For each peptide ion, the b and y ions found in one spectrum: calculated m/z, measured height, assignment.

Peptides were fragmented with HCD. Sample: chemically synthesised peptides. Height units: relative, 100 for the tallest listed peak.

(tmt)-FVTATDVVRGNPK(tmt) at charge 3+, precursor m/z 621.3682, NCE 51
mz:377.239 ab:100 [b1]
mz:473.328 ab:84 [y2]
mz:376.276 ab:50 [y1]
mz:476.307 ab:47 [b2]
mz:864.466 ab:37 [b6]
mz:577.355 ab:34 [b3]
mz:648.392 ab:18 [b4]
mz:644.393 ab:16 [y4]
mz:237.168 ab:6 [y2^2]
mz:499.819 ab:6 [y7^2]
mz:749.440 ab:6 [b5]
mz:643.375 ab:4 [y10^2]
mz:587.371 ab:3 [y3]
mz:400.751 ab:2 [y5^2]
mz:743.433 ab:2 [y12^2]
mz:963.535 ab:2 [b7]

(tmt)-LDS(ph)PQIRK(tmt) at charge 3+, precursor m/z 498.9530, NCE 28
mz:435.790 ab:100 [y5^2]
mz:458.281 ab:8 [b2]
mz:519.289 ab:4 [y6^2]
mz:323.234 ab:3 [y3^2]
mz:376.276 ab:3 [y1]
mz:266.692 ab:2 [y2^2]
mz:625.280 ab:2 [b3]
mz:343.254 ab:1 [b1]

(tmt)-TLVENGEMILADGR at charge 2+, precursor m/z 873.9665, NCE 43
mz:232.140 ab:100 [y2]
mz:331.218 ab:39 [b1]
mz:444.302 ab:33 [b2]
mz:543.370 ab:17 [b3]
mz:972.520 ab:17 [b7]
mz:175.119 ab:14 [y1]
mz:672.413 ab:11 [b4]
mz:1103.560 ab:7 [b8]
mz:775.413 ab:6 [y7]
mz:843.477 ab:6 [b6]
mz:347.167 ab:5 [y3]
mz:786.456 ab:5 [b5]
mz:1075.520 ab:5 [y10]
mz:418.204 ab:4 [y4]
mz:531.289 ab:4 [y5]
mz:961.477 ab:3 [y9]
mz:1204.563 ab:3 [y11]
mz:1303.631 ab:3 [y12]
mz:1216.645 ab:2 [b9]
mz:1416.715 ab:2 [y13]
mz:904.456 ab:1 [y8]
mz:1572.814 ab:1 [b13]

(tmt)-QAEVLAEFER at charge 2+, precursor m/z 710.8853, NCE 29
mz:970.541 ab:100 [b7]
mz:175.119 ab:94 [y1]
mz:358.229 ab:76 [b1]
mz:1063.542 ab:76 [y9]
mz:451.230 ab:71 [y3]
mz:1246.652 ab:59 [b9]
mz:558.308 ab:53 [b3]
mz:657.377 ab:53 [b4]
mz:770.461 ab:53 [b5]
mz:841.498 ab:47 [b6]
mz:863.462 ab:35 [y7]
mz:429.266 ab:29 [b2]
mz:992.505 ab:29 [y8]
mz:764.394 ab:24 [y6]
mz:1117.609 ab:24 [b8]
mz:580.273 ab:12 [y4]
mz:651.310 ab:12 [y5]

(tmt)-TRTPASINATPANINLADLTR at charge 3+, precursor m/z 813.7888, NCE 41
mz:535.811 ab:100 [b8^2]
mz:389.251 ab:52 [y3]
mz:571.330 ab:38 [b9^2]
mz:1197.659 ab:31 [y11]
mz:175.119 ab:27 [y1]
mz:422.248 ab:27 [b6^2]
mz:802.442 ab:18 [y7]
mz:478.790 ab:17 [b7^2]
mz:575.315 ab:12 [y5]
mz:621.854 ab:12 [b10^2]
mz:843.489 ab:12 [b6]
mz:1029.569 ab:10 [y9]
mz:688.399 ab:9 [y6]
mz:915.526 ab:9 [y8]
mz:1100.606 ab:9 [y10]
mz:504.278 ab:8 [y4]
mz:1070.616 ab:8 [b8]
mz:276.167 ab:6 [y2]
mz:487.319 ab:6 [b2]
mz:599.333 ab:6 [y11^2]
mz:956.573 ab:5 [b7]
mz:378.732 ab:4 [b5^2]
mz:244.163 ab:3 [b2^2]
mz:331.218 ab:3 [b1]
mz:705.899 ab:3 [b12^2]
mz:756.457 ab:3 [b5]
mz:762.920 ab:3 [b13^2]
mz:1141.653 ab:3 [b9]
mz:294.687 ab:2 [b3^2]
mz:588.367 ab:2 [b3]
mz:670.380 ab:2 [b11^2]
mz:1242.700 ab:2 [b10]
mz:1298.706 ab:2 [y12]
mz:1369.743 ab:2 [y13]

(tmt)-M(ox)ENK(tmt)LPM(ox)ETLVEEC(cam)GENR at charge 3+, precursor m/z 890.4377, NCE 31
mz:545.820 ab:100 [b5^2]
mz:289.162 ab:70 [y2]
mz:893.342 ab:52 [y7]
mz:635.257 ab:51 [y5]
mz:992.410 ab:51 [y8]
mz:839.451 ab:48 [b10^2]
mz:175.119 ab:46 [y1]
mz:764.299 ab:38 [y6]
mz:1105.494 ab:35 [y9]
mz:1206.542 ab:34 [y10]
mz:489.278 ab:29 [b4^2]
mz:1090.633 ab:24 [b5]
mz:1335.584 ab:20 [y11]
mz:377.206 ab:16 [b1]
mz:506.248 ab:15 [b2]
mz:790.340 ab:15 [y13^2]
mz:1579.673 ab:14 [y13]
mz:953.507 ab:13 [b12^2]
mz:1147.054 ab:13 [y17^2]
mz:732.386 ab:11 [b8^2]
mz:782.909 ab:11 [b9^2]
mz:475.226 ab:10 [y4]
mz:1082.532 ab:10 [y16^2]
mz:667.864 ab:9 [b7^2]
mz:888.986 ab:9 [b11^2]
mz:594.347 ab:8 [b6^2]

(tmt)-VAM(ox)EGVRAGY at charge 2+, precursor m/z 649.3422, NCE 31
mz:622.331 ab:100 [y6]
mz:329.239 ab:72 [b1]
mz:969.446 ab:43 [y9]
mz:400.276 ab:34 [b2]
mz:733.375 ab:33 [b5]
mz:676.354 ab:31 [b4]
mz:494.776 ab:28 [b7^2]
mz:751.373 ab:28 [y7]
mz:182.081 ab:23 [y1]
mz:832.444 ab:22 [b6]
mz:239.103 ab:17 [y2]
mz:558.805 ab:17 [b9^2]
mz:547.311 ab:12 [b3]
mz:310.140 ab:9 [y3]
mz:466.241 ab:9 [y4]
mz:898.409 ab:9 [y8]
mz:530.295 ab:6 [b8^2]

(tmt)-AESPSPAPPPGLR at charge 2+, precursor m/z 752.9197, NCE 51
mz:430.250 ab:100 [b2]
mz:301.207 ab:91 [b1]
mz:517.282 ab:78 [b3]
mz:175.119 ab:61 [y1]
mz:701.367 ab:50 [b5]
mz:539.330 ab:27 [y5]
mz:636.383 ab:26 [y6]
mz:442.277 ab:22 [y4]
mz:804.473 ab:7 [y8]
mz:869.457 ab:7 [b7]
mz:288.203 ab:6 [y2]
mz:614.335 ab:6 [b4]
mz:345.224 ab:3 [y3]
mz:707.420 ab:3 [y7]
mz:988.557 ab:3 [y10]
mz:798.419 ab:2 [b6]
mz:891.505 ab:2 [y9]
mz:1075.589 ab:2 [y11]
mz:318.695 ab:1 [y6^2]